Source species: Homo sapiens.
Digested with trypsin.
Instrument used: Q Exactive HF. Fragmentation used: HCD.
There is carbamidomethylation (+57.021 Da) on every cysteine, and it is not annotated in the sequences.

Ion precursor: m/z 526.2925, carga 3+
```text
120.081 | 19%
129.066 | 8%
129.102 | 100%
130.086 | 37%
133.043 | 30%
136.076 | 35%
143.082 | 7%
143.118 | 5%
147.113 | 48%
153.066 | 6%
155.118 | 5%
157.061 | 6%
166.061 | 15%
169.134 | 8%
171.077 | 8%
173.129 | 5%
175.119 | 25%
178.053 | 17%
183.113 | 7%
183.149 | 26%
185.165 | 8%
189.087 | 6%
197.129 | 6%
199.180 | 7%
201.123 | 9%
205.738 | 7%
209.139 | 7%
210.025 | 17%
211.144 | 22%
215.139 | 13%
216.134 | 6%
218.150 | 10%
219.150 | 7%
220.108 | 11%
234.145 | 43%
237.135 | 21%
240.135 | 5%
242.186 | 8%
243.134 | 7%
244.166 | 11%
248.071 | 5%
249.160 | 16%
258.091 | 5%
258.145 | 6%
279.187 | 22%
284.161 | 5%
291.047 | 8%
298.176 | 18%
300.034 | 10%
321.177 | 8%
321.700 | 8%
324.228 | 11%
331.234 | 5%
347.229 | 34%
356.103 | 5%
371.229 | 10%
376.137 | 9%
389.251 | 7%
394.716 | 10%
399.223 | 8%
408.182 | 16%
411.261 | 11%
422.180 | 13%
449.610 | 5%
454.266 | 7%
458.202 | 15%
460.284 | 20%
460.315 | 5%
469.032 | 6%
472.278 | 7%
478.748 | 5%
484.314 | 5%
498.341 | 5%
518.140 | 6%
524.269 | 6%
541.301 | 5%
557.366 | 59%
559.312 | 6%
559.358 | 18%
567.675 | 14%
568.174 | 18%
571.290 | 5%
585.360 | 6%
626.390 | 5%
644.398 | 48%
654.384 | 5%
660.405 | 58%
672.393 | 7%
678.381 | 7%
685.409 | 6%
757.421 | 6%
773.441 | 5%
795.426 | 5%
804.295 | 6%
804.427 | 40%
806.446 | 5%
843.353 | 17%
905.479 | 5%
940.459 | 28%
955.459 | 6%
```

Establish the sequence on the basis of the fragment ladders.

From precursor m/z 526.2925 and charge 3+, the neutral mass comes to 1575.856 Da.

y ions, from the C-terminus, starting at water plus a proton (19.018):
y1 147.113: +128.095 = K
y2 234.145: +87.032 = S
y3 347.229: +113.084 = L/I
y4 460.315: +113.086 = L/I
y5 557.366: +97.051 = P
y6 644.398: +87.032 = S
y7 804.427: +160.029 = C(+57.02)
y8 905.479: +101.052 = T
Mass difference, last y ion to MH+: 671.38 = a stretch that the mass alone does not identify

The b series is read from the N-terminus and starts from a proton (1.007):
b2 242.186: +241.179 = perhaps K + L/I (order unknown)
b3 371.229: +129.043 = E
b4 484.314: +113.085 = L/I
b5 585.360: +101.046 = T
b6 672.393: +87.033 = S
b7 773.441: +101.048 = T

Partial sequence: <241.179>ELTSTCSPLLSK. Mass does not tell L from I, so L stands for either.

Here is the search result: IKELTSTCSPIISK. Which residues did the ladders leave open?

241.179: IK, 241.179 by calculation
Peptide mass: 1575.854 Da (calculated).

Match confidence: confident, 99%
Ion assignments: 129.102 y1-H2O, 130.086 y1-NH3, 133.043 imm(C(cam)), 147.113 y1, 216.134 y2-H2O, 234.145 y2, 242.186 b2, 279.187 y5++, 298.176 internal-SPI, 324.228 internal-PII, 347.229 y3, 371.229 b3, 411.261 internal-SPII, 460.315 y4, 472.278 internal-KELT, 484.314 b4, 557.366 y5, 585.360 b5, 626.390 y6-H2O, 644.398 y6, 654.384 b6-H2O, 672.393 b6, 773.441 b7, 804.427 y7, 905.479 y8